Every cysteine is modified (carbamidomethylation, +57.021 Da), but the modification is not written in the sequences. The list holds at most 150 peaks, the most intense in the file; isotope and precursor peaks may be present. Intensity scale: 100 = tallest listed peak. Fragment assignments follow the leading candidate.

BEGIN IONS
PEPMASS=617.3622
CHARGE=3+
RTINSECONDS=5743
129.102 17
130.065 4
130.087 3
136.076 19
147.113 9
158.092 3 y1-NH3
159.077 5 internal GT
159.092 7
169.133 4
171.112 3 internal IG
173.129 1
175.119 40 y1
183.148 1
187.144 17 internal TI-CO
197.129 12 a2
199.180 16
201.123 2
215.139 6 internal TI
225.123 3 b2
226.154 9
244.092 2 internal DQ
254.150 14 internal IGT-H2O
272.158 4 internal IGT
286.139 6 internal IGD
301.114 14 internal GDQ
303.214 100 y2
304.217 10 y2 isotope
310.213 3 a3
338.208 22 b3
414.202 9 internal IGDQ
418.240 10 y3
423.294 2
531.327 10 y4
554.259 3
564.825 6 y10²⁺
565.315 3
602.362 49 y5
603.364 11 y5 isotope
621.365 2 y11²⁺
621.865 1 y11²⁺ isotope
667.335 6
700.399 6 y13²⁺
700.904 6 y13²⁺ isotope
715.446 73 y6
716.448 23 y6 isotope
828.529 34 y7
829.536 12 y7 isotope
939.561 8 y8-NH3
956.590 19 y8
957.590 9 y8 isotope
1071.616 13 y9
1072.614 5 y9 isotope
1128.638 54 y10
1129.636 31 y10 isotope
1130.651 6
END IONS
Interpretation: (pyro)-QLLIGTIGDQILALDKR
Confidence: 99%
PTMs: cyclisation to pyroglutamate on the N-terminus
Calculated monoisotopic mass: 1849.0673 Da
Precursor error: -1.4 ppm
Matched intensity: 85%
Backbone bonds with an ion: 14 of 16
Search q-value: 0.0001

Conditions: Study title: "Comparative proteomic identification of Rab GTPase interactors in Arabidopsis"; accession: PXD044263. Origin (species): Arabidopsis thaliana. The study sought candidate interactors of post-Golgi Rab GTPases in Arabidopsis roots. GFP-tagged RAB-A5c, RAB-A2a and RAB-G3f were pulled down with anti-GFP beads from crosslinked microsomes, with untagged wild-type Col-0 plants as control, about three replicates per line. Interactor lists were ranked by comparing the proteomes. Conditions of this sample: strain: Col-0; material: roots; treatment: naphthyl acetic acid; dose: 5 µM; time: 3 days after treatment (17 days growth); medium: 0.3x Murashige and Skoog, 1% sucrose, liquid; extract: anti-GFP co-immunoprecipitation of crosslinked microsomes. Peptides were produced with trypsin as the protease. Measured on Q Exactive.